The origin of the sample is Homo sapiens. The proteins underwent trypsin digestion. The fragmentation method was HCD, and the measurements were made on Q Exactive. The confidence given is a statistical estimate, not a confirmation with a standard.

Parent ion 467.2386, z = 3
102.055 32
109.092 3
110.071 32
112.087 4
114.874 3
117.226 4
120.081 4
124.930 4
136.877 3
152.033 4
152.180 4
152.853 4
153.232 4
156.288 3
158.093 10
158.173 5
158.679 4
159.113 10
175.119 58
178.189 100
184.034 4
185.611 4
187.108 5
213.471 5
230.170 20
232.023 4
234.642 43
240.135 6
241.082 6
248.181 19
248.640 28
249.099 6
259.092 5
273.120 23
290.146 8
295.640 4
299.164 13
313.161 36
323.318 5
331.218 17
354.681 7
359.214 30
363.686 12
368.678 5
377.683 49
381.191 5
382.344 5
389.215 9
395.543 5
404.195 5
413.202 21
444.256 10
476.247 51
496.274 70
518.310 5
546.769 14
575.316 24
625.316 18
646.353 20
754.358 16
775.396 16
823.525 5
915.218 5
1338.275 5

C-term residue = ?
That is arginine (R).

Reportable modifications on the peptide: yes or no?
Yes. Modification entry: a TMT 6/10/11-plex tag on the N-terminus.

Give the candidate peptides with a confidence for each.
(tmt)-EHEEAVSVDR (almost certain)

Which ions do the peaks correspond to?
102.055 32 imm(E)
109.092 3 ?
110.071 32 imm(H)
112.087 4 imm(R-NH3)
114.874 3 ?
117.226 4 ?
120.081 4 ?
124.930 4 ?
136.877 3 ?
152.033 4 ?
152.180 4 ?
152.853 4 ?
153.232 4 ?
156.288 3 ?
158.093 10 y1-NH3+
158.173 5 ?
158.679 4 ?
159.113 10 int VS-CO
175.119 58 y1+
178.189 100 ?
184.034 4 ?
185.611 4 ?
187.108 5 int VS
213.471 5 ?
230.170 20 whole tag
232.023 4 ?
234.642 43 ?
240.135 6 ?
241.082 6 int EE-H2O
248.181 19 ?
248.640 28 b2++
249.099 6 ?
259.092 5 int EE
273.120 23 y2-NH3+
290.146 8 y2+
295.640 4 ?
299.164 13 ?
313.161 36 b3++
323.318 5 ?
331.218 17 a1+
354.681 7 ?
359.214 30 b1+
363.686 12 ?
368.678 5 b4-H2O++
377.683 49 b4++
381.191 5 ?
382.344 5 ?
389.215 9 y3+
395.543 5 ?
404.195 5 b5-H2O++
413.202 21 b5++
444.256 10 ?
476.247 51 y4+
496.274 70 b2+
518.310 5 ?
546.769 14 ?
575.316 24 y5+
625.316 18 b3+
646.353 20 y6+
754.358 16 b4+
775.396 16 y7+
823.525 5 ?
915.218 5 ?
1338.275 5 ?

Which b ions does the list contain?
b1, b2, b3, b4 and b5.

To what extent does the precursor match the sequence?
Calc. m/z 467.2387, error -0.2 ppm.